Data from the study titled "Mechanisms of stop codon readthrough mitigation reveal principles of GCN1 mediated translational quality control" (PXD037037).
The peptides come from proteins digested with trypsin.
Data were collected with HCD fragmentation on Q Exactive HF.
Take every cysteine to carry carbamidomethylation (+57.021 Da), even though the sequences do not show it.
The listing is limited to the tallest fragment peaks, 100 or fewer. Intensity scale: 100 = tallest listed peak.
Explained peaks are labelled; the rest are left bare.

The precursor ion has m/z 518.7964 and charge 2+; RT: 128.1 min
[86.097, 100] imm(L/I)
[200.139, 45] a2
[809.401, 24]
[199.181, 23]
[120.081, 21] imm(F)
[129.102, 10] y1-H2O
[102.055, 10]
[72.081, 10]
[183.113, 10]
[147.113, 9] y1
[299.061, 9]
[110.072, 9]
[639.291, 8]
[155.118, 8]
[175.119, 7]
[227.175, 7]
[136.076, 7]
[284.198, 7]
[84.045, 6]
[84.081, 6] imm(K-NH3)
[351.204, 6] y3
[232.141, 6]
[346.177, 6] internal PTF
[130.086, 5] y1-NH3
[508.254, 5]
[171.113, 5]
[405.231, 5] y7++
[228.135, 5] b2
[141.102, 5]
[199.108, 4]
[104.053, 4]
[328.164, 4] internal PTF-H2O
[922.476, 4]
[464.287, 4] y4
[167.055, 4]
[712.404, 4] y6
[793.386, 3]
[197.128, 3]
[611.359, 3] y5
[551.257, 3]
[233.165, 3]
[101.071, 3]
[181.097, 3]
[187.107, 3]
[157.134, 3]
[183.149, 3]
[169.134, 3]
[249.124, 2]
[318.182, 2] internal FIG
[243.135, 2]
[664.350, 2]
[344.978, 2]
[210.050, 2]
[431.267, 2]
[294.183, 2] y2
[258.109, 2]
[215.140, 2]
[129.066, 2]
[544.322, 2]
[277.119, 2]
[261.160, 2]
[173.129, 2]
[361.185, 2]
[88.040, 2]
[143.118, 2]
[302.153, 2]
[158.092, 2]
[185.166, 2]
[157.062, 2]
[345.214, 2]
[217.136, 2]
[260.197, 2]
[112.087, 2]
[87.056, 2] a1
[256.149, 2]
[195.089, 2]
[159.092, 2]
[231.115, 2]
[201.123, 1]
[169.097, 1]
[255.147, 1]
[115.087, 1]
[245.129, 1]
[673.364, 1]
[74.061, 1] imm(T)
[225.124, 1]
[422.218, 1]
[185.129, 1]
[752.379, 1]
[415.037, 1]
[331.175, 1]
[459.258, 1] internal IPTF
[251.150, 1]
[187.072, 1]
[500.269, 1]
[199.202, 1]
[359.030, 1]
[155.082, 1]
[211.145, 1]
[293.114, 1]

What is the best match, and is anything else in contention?
NIPTFIGFK - confident

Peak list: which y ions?
y1, y2, y3, y4, y5, y6 and y7.